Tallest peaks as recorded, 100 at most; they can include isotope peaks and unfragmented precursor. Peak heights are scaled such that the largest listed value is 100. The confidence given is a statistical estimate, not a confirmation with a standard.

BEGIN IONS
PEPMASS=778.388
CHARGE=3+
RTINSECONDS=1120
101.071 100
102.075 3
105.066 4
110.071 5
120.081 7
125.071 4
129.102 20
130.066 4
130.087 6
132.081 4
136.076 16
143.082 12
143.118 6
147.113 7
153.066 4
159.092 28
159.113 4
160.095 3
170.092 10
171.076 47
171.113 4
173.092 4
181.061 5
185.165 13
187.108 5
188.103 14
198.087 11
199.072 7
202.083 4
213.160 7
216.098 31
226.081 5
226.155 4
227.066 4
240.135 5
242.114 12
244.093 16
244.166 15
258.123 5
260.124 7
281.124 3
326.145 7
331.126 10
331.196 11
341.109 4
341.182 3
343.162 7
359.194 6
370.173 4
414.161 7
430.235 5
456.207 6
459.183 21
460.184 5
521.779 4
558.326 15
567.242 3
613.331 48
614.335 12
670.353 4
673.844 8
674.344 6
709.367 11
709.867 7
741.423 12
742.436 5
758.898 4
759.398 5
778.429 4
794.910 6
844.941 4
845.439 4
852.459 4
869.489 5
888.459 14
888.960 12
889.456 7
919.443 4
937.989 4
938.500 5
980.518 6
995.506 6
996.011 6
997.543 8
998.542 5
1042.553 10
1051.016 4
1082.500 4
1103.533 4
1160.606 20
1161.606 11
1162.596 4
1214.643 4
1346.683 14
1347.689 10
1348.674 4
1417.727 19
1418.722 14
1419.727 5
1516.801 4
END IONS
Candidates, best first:
  (cam)-ASQDVSTAVAWYQQKPGQSPK (70%)
Neutral mass: 2332.142 Da
Annotated peaks: y1 (147.113); y2 (244.166); y3 (331.196); y6 (613.331); y7 (741.423); y8 (869.489); y9 (997.543); y10 (1160.606); y11 (1346.683); y11(2+) (673.844); y12 (1417.727); y12(2+) (709.367); y13 (1516.801); y13(2+) (758.898); y15(2+) (844.941); y16(2+) (888.459); y17(2+) (937.989); y18(2+) (995.506); b2 (216.098); b4 (459.183); y1-H2O (129.102); y1-NH3 (130.087); y2-H2O (226.155); y8-NH3 (852.459); y9-NH3 (980.518); y19-NH3(2+) (1051.016); b2-H2O (198.087); b3-H2O (326.145); a1 (101.071); a2 (188.103); internal AV-CO (143.118); internal VS-CO (159.113); internal AV (171.113); internal TA (173.092); internal VS (187.108); internal STA-H2O (242.114); internal QD (244.093); internal AW (258.123); internal STA (260.124); internal SQD (331.126); internal QDV (343.162); internal VSTA (359.194); internal PGQS (370.173); imm. Y (136.076); imm. W (159.092); a1 M+1 (102.075); imm. W M+1 (160.095); b4 M+1 (460.184); y6 M+1 (614.335); y11(2+) M+1 (674.344); y12(2+) M+1 (709.867); y13(2+) M+1 (759.398); y15(2+) M+1 (845.439); y16(2+) M+1 (888.960); y16(2+) M+2 (889.456); y18(2+) M+1 (996.011); y9 M+1 (998.542); y10 M+1 (1161.606); y11 M+1 (1347.689); y12 M+1 (1418.722); y12 M+2 (1419.727)

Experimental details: Proteolytic enzyme: trypsin. Acquisition: HCD on Q Exactive HF.